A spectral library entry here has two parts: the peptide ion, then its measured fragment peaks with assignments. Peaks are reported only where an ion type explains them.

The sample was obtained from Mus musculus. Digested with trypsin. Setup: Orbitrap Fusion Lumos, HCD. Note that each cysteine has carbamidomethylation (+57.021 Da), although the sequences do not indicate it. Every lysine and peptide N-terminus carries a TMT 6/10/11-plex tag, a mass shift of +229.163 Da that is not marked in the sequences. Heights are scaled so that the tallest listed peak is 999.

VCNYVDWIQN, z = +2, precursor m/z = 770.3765
"133.06","20" [y1]
"136.08","58" [imm Y]
"159.09","292" [imm W]
"230.17","283" [tag ion]
"242.15","28" [internal IQ]
"243.11","260" [y2-H2O]
"244.09","149" [y2-NH3]
"261.12","50" [y2]
"274.12","51" [internal DW-CO]
"275.08","16" [internal CN]
"301.24","94" [a1]
"302.11","23" [internal DW]
"329.24","187" [b1]
"438.14","25" [internal CNY]
"471.26","17" [b2-H2O]
"489.27","106" [b2]
"575.32","65" [a3]
"603.31","332" [b3]
"738.38","205" [a4]
"766.37","313" [b4]
"837.45","53" [a5]
"865.44","145" [b5]
"963.44","52" [b6-NH3]
"980.47","999" [b6]
"1138.55","110" [a7]
"1166.54","49" [b7]
Confidence in the match: 99%